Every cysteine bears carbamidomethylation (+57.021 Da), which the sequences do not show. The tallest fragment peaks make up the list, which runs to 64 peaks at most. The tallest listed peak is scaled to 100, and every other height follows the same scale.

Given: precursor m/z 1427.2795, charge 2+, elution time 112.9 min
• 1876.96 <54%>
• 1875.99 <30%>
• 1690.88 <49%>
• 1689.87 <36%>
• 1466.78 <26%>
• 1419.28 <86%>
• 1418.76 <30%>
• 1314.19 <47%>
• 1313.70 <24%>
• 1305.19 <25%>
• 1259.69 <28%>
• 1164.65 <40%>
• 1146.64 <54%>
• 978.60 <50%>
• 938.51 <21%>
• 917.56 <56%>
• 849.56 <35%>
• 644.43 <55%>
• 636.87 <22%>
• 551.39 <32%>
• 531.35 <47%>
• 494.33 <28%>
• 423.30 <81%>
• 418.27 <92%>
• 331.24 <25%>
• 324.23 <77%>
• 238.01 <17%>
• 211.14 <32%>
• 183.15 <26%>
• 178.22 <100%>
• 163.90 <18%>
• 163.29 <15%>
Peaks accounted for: 331.24 (y3), 418.27 (y4), 531.35 (y5), 644.43 (y6), 917.56 (y9), 1146.64 (y11), 1689.87 (y16), 1875.99 (y18), 1313.70 (y25(2+)), 551.39 (b5), 849.56 (b8), 978.60 (b9), 1164.65 (b11), 1466.78 (b14), 1305.19 (y25-NH3(2+)), 211.14 (b2-NH3), 1690.88 (b16-NH3), 1418.76 (parent-NH3(2+)), 324.23 (PIL internal), 423.30 (VPIL internal), 494.33 (PILVA internal)
Putative peptide: KVPILVAQEGESSQQLNDSSVIISALK (confidence 90%)
Precursor mass error: -1.8 ppm; Matched intensity: 68%; Bonds covered: 12 of 26; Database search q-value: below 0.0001; Taxon: Homo sapiens; Stretches of unproven order: K1-V2, P3-L5, V6-Q8, G10-E11, S12-Q14, Q15-L16, N17-D18, S19-V21, A25-K27

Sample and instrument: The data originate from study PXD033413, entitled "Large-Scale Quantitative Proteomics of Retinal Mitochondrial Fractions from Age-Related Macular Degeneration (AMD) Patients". The sample analysed here came from Homo sapiens. Recorded for this sample: material: retinal pigment epithelium, organelle-enriched fraction; clinical group: early AMD (Minnesota Grading System stage 2). Peptides were produced with trypsin as the protease. Spectra were acquired on Orbitrap Fusion Lumos.